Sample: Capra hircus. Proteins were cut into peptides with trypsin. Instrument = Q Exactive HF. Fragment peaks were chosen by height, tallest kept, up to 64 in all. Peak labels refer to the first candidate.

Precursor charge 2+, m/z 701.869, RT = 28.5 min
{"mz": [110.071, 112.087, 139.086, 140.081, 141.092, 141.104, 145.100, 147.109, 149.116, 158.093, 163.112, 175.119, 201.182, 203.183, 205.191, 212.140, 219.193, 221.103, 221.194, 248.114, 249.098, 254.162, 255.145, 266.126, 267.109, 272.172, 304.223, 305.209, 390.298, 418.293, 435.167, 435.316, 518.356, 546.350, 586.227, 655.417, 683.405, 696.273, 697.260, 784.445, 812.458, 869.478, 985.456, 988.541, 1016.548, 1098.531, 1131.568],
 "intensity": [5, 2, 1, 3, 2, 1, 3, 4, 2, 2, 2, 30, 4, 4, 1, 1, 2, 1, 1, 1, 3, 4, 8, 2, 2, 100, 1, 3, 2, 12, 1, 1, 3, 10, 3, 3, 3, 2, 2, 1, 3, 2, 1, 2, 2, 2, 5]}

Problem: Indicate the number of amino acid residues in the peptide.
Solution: Its length is 9 residues.

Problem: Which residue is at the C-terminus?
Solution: The residue is arginine (R).

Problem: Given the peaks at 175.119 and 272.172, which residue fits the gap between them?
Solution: The peaks are 97.053 apart, matching proline (P) with residue mass 97.053.

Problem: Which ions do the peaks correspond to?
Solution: y1 (175.119), y2 (272.172), y8 (985.456), b1 (418.293), b2 (546.350), b3 (683.405), b4 (812.458), b5 (869.478), b6 (1016.548), b7 (1131.568), y1-NH3 (158.093), y2-H2O (254.162), y2-NH3 (255.145), a1 (390.298), a2 (518.356), a3 (655.417), internal HE-H2O (249.098), internal QH (266.126), internal HE (267.109), imm H (110.071), imm R-NH3 (112.087)

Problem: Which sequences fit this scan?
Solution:
1. (+304.21)-LQHEGFDPR 99%

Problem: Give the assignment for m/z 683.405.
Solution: The ion b3 gives the peak at m/z 683.405; it corresponds to the first 3 residues (LQH), charge 1+.